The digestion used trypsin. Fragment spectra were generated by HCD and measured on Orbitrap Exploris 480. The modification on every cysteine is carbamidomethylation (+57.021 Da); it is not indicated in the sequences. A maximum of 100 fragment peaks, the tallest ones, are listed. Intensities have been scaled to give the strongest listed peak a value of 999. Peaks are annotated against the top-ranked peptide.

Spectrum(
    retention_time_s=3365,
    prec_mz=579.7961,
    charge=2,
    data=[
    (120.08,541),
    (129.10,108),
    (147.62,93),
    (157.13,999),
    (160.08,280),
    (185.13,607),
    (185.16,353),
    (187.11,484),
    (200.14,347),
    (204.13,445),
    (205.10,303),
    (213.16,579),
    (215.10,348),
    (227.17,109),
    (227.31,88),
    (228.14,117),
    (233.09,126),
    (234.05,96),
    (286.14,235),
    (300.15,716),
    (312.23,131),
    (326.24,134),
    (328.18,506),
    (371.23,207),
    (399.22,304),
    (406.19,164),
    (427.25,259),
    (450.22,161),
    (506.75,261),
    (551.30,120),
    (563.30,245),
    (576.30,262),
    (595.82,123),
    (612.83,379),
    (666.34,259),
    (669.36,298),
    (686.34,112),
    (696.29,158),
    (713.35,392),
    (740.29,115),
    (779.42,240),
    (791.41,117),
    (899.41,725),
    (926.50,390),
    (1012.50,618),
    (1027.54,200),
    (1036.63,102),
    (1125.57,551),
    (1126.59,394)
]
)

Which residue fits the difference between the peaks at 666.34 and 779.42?
The observed gap, 113.08, agrees with the residue mass of leucine or isoleucine (L/I), 113.08.

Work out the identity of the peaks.
y6 666.34
y7 779.42
y8 926.50
y9 1027.54
b2 233.09
b8 899.41
b9 1012.50
y1-H2O 129.10
a2 205.10
imm. F 120.08

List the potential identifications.
MTFLDFSGIK (very strong)